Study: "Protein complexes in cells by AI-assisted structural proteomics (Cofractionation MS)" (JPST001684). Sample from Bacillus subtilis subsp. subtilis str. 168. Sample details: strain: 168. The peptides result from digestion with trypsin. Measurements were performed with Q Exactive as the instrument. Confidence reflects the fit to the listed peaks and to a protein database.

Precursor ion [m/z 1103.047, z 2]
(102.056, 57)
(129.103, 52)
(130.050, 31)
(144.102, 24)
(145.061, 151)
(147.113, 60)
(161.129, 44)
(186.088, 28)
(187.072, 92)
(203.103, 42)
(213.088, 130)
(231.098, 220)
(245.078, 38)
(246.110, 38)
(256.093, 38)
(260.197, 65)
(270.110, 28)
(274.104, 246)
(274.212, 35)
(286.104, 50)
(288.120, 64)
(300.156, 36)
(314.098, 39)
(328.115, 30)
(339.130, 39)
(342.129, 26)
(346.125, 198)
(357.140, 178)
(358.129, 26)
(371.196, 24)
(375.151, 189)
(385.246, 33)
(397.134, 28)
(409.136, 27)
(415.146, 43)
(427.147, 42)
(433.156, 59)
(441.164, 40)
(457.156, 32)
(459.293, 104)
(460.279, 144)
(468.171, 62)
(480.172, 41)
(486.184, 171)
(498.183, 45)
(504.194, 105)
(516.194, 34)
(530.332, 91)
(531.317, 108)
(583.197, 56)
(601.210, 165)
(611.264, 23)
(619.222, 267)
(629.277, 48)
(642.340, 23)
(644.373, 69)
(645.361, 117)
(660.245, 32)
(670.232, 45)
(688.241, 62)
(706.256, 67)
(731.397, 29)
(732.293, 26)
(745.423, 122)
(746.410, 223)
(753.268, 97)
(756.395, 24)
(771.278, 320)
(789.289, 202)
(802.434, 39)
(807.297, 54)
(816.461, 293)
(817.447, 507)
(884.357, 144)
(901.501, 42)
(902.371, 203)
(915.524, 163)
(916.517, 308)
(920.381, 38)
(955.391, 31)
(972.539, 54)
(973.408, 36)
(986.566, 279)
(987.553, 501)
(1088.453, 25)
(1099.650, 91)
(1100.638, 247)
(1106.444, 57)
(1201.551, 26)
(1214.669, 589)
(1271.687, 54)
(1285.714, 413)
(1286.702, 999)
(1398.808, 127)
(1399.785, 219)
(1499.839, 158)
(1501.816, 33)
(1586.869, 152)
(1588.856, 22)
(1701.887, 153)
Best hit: none found
Precursor neutral mass: 2204.079 Da